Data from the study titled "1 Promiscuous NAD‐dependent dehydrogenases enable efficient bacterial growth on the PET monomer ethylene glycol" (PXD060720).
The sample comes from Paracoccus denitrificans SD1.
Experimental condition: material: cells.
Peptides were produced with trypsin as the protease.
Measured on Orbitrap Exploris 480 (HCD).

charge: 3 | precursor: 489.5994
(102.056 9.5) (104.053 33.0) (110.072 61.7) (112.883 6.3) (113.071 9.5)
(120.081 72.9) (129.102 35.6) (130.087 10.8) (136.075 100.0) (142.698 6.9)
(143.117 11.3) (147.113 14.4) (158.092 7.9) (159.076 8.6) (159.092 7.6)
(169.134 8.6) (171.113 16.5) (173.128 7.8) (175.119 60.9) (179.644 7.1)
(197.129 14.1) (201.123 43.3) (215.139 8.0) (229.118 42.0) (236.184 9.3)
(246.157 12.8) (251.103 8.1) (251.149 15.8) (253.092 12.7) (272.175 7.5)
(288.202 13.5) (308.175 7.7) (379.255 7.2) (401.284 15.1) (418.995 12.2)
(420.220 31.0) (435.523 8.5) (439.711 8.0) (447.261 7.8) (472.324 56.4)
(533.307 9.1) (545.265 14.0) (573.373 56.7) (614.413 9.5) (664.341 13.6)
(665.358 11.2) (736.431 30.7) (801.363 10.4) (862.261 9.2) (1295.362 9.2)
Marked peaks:
m/z 175.12: y1 +R
m/z 288.20: y2 +L
m/z 401.28: y3 +L
m/z 472.32: y4 +A
m/z 573.37: y5 +T
m/z 736.43: y6 +Y
m/z 229.12: b2 +VE
m/z 158.09: y1-NH3
m/z 201.12: a2
m/z 102.06: imm E
m/z 136.08: imm Y
Best candidate: VEVNSTTYTALLR, probability 99%
Theoretical neutral mass: 1465.7777 Da
Error: -0.9 ppm
Share of listed intensity explained: 43%
Cleavages seen: 7 of 12
From protein: Membrane protein involved in aromatic hydrocarbon degradation (Pden_0590, A1AZK8)
Measured neutral mass: 1465.776 Da
Residues whose order the peaks leave open: V1-E2, V3-T7